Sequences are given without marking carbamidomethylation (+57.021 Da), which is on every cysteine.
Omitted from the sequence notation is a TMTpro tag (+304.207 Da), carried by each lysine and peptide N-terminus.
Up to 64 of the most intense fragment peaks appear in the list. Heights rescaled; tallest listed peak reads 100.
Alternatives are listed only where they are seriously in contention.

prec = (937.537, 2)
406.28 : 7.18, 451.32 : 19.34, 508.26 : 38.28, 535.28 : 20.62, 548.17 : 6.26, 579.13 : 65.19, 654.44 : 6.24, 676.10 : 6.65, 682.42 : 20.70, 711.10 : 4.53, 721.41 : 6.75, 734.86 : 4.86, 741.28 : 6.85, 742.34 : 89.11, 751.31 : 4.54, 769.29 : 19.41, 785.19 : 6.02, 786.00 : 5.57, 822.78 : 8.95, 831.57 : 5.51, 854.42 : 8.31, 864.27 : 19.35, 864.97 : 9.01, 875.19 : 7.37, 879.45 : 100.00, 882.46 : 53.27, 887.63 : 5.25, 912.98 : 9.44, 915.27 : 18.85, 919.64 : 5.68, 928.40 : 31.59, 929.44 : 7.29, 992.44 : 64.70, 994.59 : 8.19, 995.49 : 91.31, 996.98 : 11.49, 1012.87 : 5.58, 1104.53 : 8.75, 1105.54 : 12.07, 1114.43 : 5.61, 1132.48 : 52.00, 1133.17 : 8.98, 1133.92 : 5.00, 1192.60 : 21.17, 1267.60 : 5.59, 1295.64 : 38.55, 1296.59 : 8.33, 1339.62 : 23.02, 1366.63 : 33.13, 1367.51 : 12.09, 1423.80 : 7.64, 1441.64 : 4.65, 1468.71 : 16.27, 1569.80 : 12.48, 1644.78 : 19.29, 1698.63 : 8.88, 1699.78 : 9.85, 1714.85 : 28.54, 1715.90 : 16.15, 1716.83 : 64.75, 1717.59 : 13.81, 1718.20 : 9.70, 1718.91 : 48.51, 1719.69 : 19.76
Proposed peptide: TEFSIIHYAGK
Reliability: near certain, 99%
Chemical formula: C75[13C]14H138N16[15N]4O23
Bond coverage: 10 of 10
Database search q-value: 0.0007
From protein: Myosin-11 (MYH11, P35749)
Peaks accounted for:
* 406.28 = b1
* 451.32 = y1
* 508.26 = y2
* 535.28 = b2
* 579.13 = y3
* 682.42 = b3
* 734.86 = y10 2+
* 741.28 = a4
* 742.34 = y4
* 751.31 = b4-H2O
* 769.29 = b4
* 854.42 = a5
* 879.45 = y5
* 882.46 = b5
* 928.40 = parent-H2O 2+
* 992.44 = y6
* 995.49 = b6
* 1104.53 = a7
* 1105.54 = y7
* 1114.43 = b7-H2O
* 1132.48 = b7
* 1192.60 = y8
* 1267.60 = a8
* 1295.64 = b8
* 1296.59 = b8 13C
* 1339.62 = y9
* 1366.63 = b9
* 1367.51 = b9 13C
* 1423.80 = b10
* 1468.71 = y10

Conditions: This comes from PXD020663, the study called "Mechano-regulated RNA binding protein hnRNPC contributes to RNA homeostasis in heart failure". The biological material was derived from Homo sapiens. The digestion used trypsin. Measured on Orbitrap Fusion Lumos (CID). Expect fragment mass errors of up to 0.5 m/z.